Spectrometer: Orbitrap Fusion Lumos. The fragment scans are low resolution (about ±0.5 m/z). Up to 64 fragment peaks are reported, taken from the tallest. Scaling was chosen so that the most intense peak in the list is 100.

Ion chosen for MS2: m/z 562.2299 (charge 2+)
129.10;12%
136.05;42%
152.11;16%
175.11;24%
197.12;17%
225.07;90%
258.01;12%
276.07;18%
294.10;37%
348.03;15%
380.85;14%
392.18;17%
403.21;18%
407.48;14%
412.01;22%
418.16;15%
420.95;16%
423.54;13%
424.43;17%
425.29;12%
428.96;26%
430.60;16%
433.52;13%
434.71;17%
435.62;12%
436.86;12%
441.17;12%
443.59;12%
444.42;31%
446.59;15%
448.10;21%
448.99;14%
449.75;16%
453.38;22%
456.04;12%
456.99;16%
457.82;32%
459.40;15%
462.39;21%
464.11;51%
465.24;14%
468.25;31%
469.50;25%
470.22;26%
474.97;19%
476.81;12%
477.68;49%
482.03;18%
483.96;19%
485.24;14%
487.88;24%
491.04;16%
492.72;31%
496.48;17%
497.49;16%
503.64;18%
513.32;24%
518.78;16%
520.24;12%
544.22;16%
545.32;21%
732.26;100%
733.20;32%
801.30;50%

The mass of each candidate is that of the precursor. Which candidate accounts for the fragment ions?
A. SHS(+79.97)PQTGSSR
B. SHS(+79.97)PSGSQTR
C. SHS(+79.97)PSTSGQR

B. For the b and y ions, the match counts are 7 for A, 10 for B and 7 for C.

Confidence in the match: near certain
Identified fragments:
y1: 175.11
a2: 197.12
b2: 225.07
y2: 276.07
b3-98: 294.10
b3: 392.18
y4: 491.04
parent-98^2: 513.32
y7: 732.26
y7 iso1: 733.20
y8-98: 801.30